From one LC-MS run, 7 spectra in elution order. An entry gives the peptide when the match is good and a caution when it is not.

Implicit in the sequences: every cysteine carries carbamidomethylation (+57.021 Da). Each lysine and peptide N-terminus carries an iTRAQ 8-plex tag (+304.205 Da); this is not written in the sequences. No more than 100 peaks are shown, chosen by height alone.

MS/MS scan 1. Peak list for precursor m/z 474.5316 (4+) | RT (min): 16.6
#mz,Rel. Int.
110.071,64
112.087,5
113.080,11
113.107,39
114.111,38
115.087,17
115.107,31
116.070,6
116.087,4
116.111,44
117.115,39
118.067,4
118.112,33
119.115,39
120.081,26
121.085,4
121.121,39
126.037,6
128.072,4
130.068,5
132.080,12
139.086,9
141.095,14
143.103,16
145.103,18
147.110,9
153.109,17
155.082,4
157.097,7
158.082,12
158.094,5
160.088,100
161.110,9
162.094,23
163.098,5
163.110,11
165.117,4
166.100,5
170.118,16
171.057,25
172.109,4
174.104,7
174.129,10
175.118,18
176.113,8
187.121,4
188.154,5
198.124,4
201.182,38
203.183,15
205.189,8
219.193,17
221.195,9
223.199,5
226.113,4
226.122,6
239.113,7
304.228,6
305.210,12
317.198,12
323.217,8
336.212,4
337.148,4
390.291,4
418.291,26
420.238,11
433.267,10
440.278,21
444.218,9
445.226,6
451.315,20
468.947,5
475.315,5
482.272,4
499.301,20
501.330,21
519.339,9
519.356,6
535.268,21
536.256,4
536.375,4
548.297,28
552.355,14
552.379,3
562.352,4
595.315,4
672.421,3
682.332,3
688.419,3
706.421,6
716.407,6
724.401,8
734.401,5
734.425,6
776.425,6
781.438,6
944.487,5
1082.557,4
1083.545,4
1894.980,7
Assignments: no ion series assigned
Rank 1: no peptide assigned

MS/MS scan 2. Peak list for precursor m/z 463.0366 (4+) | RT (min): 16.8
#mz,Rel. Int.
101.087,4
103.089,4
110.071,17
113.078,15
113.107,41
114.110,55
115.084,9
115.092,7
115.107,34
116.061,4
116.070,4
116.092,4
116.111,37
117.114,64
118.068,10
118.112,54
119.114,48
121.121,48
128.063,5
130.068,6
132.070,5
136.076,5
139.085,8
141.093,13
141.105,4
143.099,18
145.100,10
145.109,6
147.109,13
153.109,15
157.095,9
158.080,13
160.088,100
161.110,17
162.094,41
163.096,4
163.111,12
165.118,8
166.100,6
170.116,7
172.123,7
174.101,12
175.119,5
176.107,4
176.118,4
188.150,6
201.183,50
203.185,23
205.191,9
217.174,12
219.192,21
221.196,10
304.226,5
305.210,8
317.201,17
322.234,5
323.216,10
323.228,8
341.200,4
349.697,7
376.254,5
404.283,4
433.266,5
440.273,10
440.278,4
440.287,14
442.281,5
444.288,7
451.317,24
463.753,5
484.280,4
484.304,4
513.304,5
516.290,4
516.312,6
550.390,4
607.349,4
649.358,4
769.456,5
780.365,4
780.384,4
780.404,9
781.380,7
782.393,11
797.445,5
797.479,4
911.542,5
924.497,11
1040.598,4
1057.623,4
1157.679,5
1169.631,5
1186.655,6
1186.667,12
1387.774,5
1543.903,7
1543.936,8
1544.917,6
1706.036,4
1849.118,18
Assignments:
reporter ion	113.107
reporter ion	114.110
reporter ion	115.107
reporter ion	116.111
reporter ion	117.114
reporter ion	118.112
reporter ion	119.114
reporter ion	121.121
y1	451.317
y6^2	513.304
y2	550.390
y5	911.542
Rank 1: KSNVDFVK
Probability correct: 0.65

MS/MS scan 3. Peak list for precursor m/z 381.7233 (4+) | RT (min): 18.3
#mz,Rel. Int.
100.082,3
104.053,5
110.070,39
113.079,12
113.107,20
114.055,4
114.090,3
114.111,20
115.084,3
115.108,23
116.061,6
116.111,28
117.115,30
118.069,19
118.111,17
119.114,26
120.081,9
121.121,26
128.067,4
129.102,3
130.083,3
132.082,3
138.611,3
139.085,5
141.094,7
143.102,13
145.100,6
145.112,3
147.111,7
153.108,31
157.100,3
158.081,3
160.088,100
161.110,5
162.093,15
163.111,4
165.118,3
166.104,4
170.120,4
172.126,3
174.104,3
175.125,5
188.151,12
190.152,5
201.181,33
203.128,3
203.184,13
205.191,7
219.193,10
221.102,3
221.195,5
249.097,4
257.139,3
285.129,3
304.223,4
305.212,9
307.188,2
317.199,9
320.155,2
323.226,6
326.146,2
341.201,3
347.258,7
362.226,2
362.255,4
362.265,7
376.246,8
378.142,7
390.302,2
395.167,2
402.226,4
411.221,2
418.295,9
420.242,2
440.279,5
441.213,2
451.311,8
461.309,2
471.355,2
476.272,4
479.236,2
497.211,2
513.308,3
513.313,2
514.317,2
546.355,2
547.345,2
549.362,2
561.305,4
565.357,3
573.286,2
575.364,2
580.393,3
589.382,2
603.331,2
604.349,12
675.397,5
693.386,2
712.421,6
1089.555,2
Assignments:
immonium H	110.070
reporter ion	113.107
reporter ion	114.111
reporter ion	115.108
reporter ion	116.111
reporter ion	117.115
reporter ion	118.111
reporter ion	119.114
reporter ion	121.121
intact tag	305.212
a1	390.302
b1	418.295
y1	451.311
b2	546.355
y2-H2O	547.345
y2	565.357
b3	675.397
y3	712.421
y6-NH3	1089.555
Rank 1: IQEHFNK
Probability correct: 0.85

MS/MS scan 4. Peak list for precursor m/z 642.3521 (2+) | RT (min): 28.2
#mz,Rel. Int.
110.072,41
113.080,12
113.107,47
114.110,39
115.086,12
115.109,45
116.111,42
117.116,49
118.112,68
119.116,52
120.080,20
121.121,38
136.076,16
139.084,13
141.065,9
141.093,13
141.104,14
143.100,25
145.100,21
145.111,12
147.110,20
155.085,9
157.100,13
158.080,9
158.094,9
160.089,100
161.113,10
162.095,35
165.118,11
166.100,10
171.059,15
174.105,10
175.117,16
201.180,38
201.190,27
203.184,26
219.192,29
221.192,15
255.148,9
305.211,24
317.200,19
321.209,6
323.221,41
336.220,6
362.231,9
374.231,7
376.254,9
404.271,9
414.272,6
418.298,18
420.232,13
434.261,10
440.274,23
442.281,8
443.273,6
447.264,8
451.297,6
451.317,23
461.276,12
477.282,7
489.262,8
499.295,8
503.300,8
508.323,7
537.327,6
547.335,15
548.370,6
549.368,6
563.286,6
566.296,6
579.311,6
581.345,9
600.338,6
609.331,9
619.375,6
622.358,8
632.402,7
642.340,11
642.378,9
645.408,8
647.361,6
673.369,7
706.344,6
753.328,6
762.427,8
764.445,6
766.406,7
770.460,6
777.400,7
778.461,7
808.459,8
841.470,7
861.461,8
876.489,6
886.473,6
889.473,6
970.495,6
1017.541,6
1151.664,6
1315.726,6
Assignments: no ion series assigned
Rank 1: no reliable match

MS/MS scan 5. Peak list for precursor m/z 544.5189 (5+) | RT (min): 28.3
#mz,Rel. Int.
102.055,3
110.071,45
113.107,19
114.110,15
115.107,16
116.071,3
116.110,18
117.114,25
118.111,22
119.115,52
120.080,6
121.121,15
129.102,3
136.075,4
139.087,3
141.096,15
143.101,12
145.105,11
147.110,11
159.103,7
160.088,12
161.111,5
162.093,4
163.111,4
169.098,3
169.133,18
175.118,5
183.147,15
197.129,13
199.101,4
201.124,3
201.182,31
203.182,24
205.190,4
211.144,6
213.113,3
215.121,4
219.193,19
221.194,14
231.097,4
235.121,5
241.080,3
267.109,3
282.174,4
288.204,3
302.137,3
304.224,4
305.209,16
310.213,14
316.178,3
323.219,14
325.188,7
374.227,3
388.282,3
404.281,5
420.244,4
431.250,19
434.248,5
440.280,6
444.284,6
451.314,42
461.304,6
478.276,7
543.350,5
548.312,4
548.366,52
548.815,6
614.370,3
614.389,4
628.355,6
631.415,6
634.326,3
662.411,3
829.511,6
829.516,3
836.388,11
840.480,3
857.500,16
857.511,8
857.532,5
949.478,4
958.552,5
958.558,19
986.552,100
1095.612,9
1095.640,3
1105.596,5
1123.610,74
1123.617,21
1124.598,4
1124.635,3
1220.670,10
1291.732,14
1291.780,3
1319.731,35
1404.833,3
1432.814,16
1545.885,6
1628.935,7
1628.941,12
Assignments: no ion series assigned
Rank 1: unknown

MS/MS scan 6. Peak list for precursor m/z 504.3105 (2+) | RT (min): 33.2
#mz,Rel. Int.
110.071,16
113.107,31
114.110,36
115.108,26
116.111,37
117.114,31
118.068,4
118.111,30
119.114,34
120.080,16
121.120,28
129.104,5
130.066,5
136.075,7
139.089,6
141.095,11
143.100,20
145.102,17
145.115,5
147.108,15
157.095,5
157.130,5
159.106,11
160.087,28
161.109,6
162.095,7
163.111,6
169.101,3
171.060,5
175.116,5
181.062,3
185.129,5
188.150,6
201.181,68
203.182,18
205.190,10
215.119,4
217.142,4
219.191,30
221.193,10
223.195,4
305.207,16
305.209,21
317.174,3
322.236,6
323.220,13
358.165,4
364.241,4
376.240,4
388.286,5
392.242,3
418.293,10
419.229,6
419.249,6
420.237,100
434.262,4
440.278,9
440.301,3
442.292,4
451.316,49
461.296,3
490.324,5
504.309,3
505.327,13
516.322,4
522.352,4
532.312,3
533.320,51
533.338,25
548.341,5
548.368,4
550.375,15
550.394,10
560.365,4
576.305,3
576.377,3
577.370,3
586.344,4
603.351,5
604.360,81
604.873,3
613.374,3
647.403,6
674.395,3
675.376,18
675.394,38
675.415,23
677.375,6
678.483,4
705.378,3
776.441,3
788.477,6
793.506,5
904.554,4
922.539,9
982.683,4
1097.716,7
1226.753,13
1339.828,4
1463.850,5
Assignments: no ion series assigned
Rank 1: not identified
Part of the spectrum fits: DLAALEDKVK, charge 4, m/z 504.31; its peaks: y1 451.316, b2 533.320, b3 604.360, b4 675.394, b5 788.477, y3 982.683, y4 1097.716, y5 1226.753

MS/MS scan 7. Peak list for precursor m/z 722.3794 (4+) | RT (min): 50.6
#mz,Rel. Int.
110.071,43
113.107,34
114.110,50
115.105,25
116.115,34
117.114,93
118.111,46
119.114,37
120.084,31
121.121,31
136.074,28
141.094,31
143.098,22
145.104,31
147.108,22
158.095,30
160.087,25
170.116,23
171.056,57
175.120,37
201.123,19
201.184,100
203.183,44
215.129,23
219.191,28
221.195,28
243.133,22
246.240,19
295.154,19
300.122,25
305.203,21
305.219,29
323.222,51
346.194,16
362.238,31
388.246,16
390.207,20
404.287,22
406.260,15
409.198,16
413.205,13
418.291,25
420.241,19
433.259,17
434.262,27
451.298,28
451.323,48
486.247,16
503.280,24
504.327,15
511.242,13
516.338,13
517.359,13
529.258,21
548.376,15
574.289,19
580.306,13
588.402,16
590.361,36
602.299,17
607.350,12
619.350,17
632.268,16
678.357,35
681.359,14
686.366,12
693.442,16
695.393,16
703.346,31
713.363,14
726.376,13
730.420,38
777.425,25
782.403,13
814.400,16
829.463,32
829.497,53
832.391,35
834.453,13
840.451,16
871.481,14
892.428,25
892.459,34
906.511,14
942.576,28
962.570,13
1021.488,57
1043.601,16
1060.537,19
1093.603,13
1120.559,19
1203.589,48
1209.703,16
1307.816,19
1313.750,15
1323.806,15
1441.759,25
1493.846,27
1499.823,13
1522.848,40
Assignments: no ion series assigned
Rank 1: no peptide assigned

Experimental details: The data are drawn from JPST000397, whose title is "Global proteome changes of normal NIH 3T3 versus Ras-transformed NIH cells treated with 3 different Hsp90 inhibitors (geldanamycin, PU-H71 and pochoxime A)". Organism: Mus musculus. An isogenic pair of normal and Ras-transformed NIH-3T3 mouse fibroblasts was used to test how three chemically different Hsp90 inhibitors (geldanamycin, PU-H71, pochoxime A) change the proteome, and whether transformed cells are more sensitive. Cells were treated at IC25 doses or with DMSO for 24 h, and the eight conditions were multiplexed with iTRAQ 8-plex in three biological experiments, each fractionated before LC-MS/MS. Experimental condition: material: cultured fibroblast cells; time: 24 h treatment; medium: DMEM with 10% fetal bovine serum; mixed in run: normal NIH-3T3 and Ras-transformed NIH-3T3 cells treated with vehicle (DMSO), geldanamycin, PU-H71 or pochoxime A. Protein digestion was performed with trypsin. Acquired on TripleTOF 5600.